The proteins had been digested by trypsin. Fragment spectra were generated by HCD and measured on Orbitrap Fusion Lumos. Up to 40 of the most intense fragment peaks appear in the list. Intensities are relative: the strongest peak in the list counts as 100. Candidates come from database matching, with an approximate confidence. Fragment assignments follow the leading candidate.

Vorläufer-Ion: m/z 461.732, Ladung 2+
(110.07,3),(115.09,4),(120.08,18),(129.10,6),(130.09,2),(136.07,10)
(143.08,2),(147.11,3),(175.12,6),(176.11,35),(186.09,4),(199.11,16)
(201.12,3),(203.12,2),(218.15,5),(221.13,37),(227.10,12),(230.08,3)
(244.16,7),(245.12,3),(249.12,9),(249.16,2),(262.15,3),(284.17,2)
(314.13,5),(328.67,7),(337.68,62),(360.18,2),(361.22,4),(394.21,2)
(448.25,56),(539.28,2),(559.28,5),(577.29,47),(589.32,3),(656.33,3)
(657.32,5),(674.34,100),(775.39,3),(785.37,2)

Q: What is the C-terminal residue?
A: R, arginine.

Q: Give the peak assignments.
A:
- y6, 674.34
- y6++, 337.68
- y4, 448.25
- y5, 577.29
- a2, 221.13
- imm. F, 120.08
- int(TP), 199.11
- int(PE), 227.10
- b2, 249.12
- y6-H2O++, 328.67
- y1, 175.12
- y6-NH3, 657.32
- y5-H2O, 559.28
- int(PES), 314.13
- y3, 361.22
- y2, 262.15
- y6-H2O, 656.33
- y2-NH3, 245.12
- y7, 775.39

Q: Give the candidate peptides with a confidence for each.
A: FTPESVSR (99%)

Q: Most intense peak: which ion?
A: The ion at m/z 674.34 is y6, corresponding to the last 6 residues (PESVSR), charge 1+.

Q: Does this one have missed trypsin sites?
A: Zero.